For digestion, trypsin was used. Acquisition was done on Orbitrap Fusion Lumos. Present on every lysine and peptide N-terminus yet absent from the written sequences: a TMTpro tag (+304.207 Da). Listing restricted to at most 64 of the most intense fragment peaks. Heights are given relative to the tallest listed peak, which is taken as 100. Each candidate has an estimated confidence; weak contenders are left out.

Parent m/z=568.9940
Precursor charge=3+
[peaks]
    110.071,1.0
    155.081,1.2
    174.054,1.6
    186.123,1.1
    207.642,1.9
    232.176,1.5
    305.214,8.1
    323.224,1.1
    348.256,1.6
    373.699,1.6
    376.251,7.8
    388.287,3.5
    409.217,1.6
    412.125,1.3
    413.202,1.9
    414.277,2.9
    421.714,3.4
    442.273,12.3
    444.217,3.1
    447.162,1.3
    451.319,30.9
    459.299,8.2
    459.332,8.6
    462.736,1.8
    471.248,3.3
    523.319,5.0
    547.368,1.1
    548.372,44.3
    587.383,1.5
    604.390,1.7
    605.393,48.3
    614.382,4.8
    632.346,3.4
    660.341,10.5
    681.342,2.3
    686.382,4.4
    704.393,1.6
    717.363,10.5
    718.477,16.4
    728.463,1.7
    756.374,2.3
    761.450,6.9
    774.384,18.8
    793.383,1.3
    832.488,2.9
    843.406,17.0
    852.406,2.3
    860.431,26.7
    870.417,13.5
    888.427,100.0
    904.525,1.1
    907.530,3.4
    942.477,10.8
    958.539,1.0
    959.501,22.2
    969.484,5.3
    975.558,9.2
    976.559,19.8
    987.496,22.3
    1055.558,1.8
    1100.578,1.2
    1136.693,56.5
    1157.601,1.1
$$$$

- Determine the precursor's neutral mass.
  1703.960 Da; that is (m/z − 1.00728) times 3.

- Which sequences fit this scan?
  HW[+31.9898]GGNVLGPK [0.90]

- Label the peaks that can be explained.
  888.427 b5; 605.393 y3; 548.372 y2; 451.319 y1; 860.431 a5; 987.496 b6; 959.501 a6; 774.384 b4; 718.477 y4; 870.417 b5-H2O; 442.273 b1; 717.363 b3; 660.341 b2; 305.214 whole tag; 969.484 b6-H2O; 523.319 y8++; 414.277 a1; 756.374 b4-H2O; 587.383 y3-H2O; 447.162 internal W[+31.9898]GGN; 155.081 internal GP; 1100.578 b7; 1157.601 b8; 110.071 imm. H

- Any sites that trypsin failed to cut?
  It has none.